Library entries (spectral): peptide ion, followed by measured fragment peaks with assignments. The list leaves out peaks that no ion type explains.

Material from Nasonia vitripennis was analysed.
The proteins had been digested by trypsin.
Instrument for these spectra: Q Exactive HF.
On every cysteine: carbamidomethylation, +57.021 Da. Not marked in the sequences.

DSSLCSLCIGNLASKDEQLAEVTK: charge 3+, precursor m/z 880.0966
185.055 10 b2-H2O
201.123 10 SL internal
203.066 10 b2
246.128 10 LC-CO internal
248.069 5 CS internal
248.160 24 y2
272.087 96 b3-H2O
274.121 12 LC internal
290.098 28 b3
343.143 15 SLC-H2O internal
347.229 19 y3
361.152 16 SLC internal
375.185 8 a4
385.171 38 b4-H2O
403.182 15 b4
445.184 3 CIGN internal
476.272 15 y4
521.183 7 CSLC internal
545.195 6 b5-H2O
547.305 18 y5
563.210 6 b5
624.326 8 y11²⁺
773.398 9 y14²⁺
788.445 7 y7
801.918 51 y15²⁺
858.460 23 y16²⁺
917.492 11 y8
929.965 12 y17-NH3²⁺
938.476 69 y17²⁺
995.018 35 y18²⁺
1029.521 6 y19-H2O²⁺
1032.519 19 y9
1038.531 92 y19²⁺
1109.530 6 y20-H2O²⁺
1110.035 13 y20-NH3²⁺
1118.552 100 y20²⁺
1160.610 10 y10
1175.097 24 y21²⁺
1218.592 7 y22²⁺
1247.646 25 y11
1318.685 28 y12
1431.747 9 y13
1545.812 6 y14
1602.833 21 y15
1715.916 7 y16
Confidence in the match: almost certain

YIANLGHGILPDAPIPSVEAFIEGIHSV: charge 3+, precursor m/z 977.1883
213.087 12 PD internal
227.174 8 IL internal
249.159 12 a2
266.149 12 PSV-H2O internal
277.153 7 b2
284.123 25 PDA internal
284.159 7 PSV internal
342.175 24 y3
381.175 13 PDAP internal
413.202 16 PSVE internal
484.238 11 PSVEA internal
494.262 13 PDAPI internal
512.283 17 y5
641.323 17 y6
668.357 12 b13²⁺
692.857 38 y13²⁺
754.408 19 y7
769.400 10 b7
826.420 8 b8
901.478 20 y8
939.497 39 b9
972.517 24 y9
1052.586 79 b10
1083.542 8 y10-H2O
1101.556 26 y10
1200.614 14 y11
1264.668 18 b12
1287.649 13 y12
1318.671 11 b13-NH3
1335.703 60 b13
1384.707 100 y13
1517.847 12 a15
1545.841 53 b15
1594.844 8 y15
Confidence in the match: almost certain

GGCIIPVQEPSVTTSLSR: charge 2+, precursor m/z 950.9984
133.043 3 imm C(cam)
169.133 3 PV-CO internal
175.119 3 y1
197.128 2 PV internal
228.134 2 VQ internal
246.126 1 CI-CO internal
247.085 2 a3
258.107 2 QE internal
274.121 2 CI internal
275.080 27 b3
325.187 4 PVQ internal
360.169 9 a4
388.164 31 b4
454.228 6 PVQE internal
473.254 10 a5
501.249 9 b5
664.362 3 y6
700.871 12 y13²⁺
947.515 22 y9
1076.558 8 y10
1187.592 2 y11-NH3
1204.612 11 y11
1303.675 2 y12
1383.709 3 y13-NH3
1400.736 100 y13
1513.822 5 y14
Confidence in the match: almost certain